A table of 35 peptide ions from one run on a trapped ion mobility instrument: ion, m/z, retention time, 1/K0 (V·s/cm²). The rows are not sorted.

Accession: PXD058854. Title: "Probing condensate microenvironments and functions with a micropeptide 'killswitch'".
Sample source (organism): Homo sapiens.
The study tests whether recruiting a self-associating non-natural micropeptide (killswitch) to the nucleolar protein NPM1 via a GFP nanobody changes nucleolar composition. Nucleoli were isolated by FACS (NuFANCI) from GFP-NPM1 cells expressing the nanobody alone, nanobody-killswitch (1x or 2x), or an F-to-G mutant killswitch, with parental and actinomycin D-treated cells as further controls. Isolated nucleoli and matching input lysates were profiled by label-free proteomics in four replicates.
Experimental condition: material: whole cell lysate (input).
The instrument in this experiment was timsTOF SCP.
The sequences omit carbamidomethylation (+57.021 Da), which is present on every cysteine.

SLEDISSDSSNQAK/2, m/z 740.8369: 17.8 min, 1/K0 0.993
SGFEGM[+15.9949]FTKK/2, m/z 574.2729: 28.0 min, 1/K0 0.891
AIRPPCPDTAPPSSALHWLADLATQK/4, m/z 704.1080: 53.5 min, 1/K0 0.953
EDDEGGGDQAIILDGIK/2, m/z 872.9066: 39.1 min, 1/K0 1.086
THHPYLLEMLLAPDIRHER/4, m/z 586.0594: 45.0 min, 1/K0 0.831
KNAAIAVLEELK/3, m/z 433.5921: 41.1 min, 1/K0 0.748
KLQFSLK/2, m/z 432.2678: 26.5 min, 1/K0 0.794
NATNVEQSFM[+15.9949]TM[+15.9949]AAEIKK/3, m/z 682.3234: 47.0 min, 1/K0 0.909
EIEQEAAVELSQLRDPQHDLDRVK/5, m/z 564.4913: 39.9 min, 1/K0 0.810
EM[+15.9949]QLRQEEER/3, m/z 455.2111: 13.8 min, 1/K0 0.740
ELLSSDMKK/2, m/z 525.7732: 17.0 min, 1/K0 0.866
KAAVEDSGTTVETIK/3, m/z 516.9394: 17.7 min, 1/K0 0.829
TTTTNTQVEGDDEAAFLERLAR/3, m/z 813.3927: 42.6 min, 1/K0 1.029
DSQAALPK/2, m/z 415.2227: 14.3 min, 1/K0 0.744
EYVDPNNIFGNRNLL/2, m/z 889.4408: 49.5 min, 1/K0 1.108
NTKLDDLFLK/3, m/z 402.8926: 36.9 min, 1/K0 0.724
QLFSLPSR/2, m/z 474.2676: 36.3 min, 1/K0 0.809
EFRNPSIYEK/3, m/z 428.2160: 19.8 min, 1/K0 0.745
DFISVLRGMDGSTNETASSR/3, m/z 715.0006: 46.0 min, 1/K0 0.875
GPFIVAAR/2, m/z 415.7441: 27.7 min, 1/K0 0.749
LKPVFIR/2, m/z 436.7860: 26.2 min, 1/K0 0.802
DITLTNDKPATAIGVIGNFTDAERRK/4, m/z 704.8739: 42.8 min, 1/K0 0.939
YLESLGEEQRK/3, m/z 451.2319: 18.6 min, 1/K0 0.780
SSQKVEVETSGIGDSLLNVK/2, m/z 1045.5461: 38.0 min, 1/K0 1.237
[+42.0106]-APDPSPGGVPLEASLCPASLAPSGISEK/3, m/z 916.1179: 42.4 min, 1/K0 1.125
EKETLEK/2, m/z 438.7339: 11.6 min, 1/K0 0.769
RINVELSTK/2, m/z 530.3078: 19.9 min, 1/K0 0.854
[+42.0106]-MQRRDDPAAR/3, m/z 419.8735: 11.9 min, 1/K0 0.746
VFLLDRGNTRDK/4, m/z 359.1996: 23.0 min, 1/K0 0.692
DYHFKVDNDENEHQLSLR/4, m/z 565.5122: 27.6 min, 1/K0 0.869
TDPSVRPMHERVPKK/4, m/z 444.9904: 11.8 min, 1/K0 0.748
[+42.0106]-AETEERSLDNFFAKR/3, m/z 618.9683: 39.5 min, 1/K0 0.864
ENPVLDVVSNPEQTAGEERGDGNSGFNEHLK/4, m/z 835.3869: 37.1 min, 1/K0 0.980
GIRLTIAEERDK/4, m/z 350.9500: 22.4 min, 1/K0 0.671
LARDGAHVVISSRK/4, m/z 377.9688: 12.7 min, 1/K0 0.696